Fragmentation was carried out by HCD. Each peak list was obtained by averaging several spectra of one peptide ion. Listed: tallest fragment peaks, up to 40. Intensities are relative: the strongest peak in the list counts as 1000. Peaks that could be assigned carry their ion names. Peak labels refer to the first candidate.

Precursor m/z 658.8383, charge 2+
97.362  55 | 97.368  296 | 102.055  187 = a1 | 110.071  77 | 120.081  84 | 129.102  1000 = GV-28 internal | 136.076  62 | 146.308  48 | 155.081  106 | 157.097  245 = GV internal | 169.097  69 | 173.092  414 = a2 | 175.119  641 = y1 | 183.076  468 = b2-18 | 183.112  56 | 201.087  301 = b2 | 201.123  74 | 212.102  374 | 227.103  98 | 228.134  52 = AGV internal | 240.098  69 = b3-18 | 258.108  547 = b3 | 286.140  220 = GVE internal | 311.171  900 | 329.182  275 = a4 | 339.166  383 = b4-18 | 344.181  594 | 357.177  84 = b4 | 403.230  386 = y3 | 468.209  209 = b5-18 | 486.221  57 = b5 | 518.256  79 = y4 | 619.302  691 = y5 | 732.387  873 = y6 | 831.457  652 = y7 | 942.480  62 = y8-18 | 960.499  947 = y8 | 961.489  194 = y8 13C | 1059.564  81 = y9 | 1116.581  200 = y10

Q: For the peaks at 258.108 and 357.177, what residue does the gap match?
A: The gap comes to 99.069. The residue that fits is valine (V), residue mass 99.068.

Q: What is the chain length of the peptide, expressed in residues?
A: Length: 12 residues.

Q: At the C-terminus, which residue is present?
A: That is arginine (R).

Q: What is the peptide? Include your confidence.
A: EAGVEVITDLDR
Confidence in the match: 0.99

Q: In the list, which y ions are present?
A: y1, y3, y4, y5, y6, y7, y8, y9 and y10.

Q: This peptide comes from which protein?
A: 2,3-diketo-L-gulonate-binding periplasmic protein YiaO (yiaO, P37676), residues 284 to 295.

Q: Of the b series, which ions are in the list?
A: b2, b3, b4 and b5.